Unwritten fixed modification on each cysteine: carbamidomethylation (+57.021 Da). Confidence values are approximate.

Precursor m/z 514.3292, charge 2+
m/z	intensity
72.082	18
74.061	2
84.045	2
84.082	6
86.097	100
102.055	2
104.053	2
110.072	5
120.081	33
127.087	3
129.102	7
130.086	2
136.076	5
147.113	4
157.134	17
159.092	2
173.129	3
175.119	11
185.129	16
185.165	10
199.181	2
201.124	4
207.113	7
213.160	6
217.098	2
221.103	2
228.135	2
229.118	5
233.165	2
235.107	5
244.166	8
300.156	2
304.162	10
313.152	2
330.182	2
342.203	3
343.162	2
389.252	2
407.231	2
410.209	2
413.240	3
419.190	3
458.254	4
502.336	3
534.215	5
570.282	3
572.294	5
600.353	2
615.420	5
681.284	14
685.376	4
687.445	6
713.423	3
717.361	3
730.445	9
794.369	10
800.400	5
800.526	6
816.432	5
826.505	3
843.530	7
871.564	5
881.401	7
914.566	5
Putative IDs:
1) IAIDILK[Carbamyl]AK (90%)
Calculated monoisotopic mass: 1026.6437 Da | Precursor mass error: +0.1 ppm | Matched intensity: 46% | Protein: Uridine kinase (udk, A0A0M7DEK2) | Observed mass: 1026.644 Da
Peak labels:
84.082  imm K-NH3
86.097  imm L/I
129.102  y1-H2O
130.086  y1-NH3
147.113  y1
157.134  a2
185.129  b2
201.124  y2-NH3
229.118  internal ID
300.156  internal AID
342.203  internal IDI
389.252  y3
413.240  b4
502.336  y4
615.420  y5
713.423  y6-NH3
730.445  y6
826.505  y7-NH3
843.530  y7
914.566  y8

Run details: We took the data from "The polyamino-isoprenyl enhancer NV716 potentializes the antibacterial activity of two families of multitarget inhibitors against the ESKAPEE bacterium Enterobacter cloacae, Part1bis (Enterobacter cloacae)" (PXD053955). Sample: Enterobacter cloacae. Protease: trypsin. Acquisition instrument: Q Exactive Plus. Fragment peaks have been charge-reduced to 1+ wherever their charge could be determined.